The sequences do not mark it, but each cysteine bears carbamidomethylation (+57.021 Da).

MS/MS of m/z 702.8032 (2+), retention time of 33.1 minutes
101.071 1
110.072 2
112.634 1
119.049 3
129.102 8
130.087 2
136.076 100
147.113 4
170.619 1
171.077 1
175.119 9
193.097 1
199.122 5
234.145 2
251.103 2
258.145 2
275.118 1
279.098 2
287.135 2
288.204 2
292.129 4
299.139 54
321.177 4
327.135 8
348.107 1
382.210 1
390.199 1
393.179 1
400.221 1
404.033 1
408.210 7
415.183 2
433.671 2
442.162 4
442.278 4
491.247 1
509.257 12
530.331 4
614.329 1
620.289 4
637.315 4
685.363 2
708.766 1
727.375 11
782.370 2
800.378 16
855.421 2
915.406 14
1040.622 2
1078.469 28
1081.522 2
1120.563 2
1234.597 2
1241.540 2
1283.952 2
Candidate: YYYDYQTSSSK, probability 0.99
Precursor mass error: +2.6 ppm
Intensity explained: 80%
Bond coverage: 10 of 10
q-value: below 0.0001
Source protein: Titin (A0A5K4F423)
Organism: Schistosoma mansoni
Observed mass: 1403.592 Da
Matched peaks:
  147.113 y1
  234.145 y2
  321.177 y3
  408.210 y4
  509.257 y5
  637.315 y6
  800.378 y7
  915.406 y8
  1078.469 y9
  1241.540 y10
  327.135 b2
  129.102 y1-H2O
  130.087 y1-NH3
  390.199 y4-H2O
  491.247 y5-H2O
  620.289 y6-NH3
  782.370 y7-H2O
  299.139 a2
  251.103 int YD-CO
  279.098 int YD
  292.129 int YQ
  393.179 int YQT
  442.162 int YYD
  101.071 Imm-Q
  136.076 Imm-Y

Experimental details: This one is from Schistosoma mansoni. The sample: material: esophageal fragment; time: adult, 45 days after mouse infection. The proteins underwent trypsin digestion.